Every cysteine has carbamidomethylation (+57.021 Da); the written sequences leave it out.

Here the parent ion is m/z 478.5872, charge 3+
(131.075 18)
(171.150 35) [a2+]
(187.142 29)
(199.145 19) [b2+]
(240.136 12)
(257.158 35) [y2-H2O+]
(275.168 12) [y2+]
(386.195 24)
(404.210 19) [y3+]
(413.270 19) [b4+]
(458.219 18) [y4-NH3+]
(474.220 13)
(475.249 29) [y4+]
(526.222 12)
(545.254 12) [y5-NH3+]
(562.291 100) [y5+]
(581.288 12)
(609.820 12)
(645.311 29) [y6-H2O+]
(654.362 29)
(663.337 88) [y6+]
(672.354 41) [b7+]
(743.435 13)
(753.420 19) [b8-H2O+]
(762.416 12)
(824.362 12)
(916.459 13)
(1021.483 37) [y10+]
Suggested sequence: VVTLSGDVTSAEQK (confident)
Modified residues: none; Molecular formula: C60H104N16O24; Monoisotopic mass: 1432.7409 Da; Explained intensity: 71%; Bond coverage: 8 of 13; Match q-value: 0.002; Observed mass: 1432.740 Da; Order not shown by the fragments: T3-L4, S5-D7, Q13-K14

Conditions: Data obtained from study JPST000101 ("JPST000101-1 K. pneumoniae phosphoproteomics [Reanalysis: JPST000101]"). Material from Klebsiella pneumoniae was analysed. Experimental condition: extract: phosphopeptide enrichment. Protease: trypsin. MS used: TripleTOF 5600.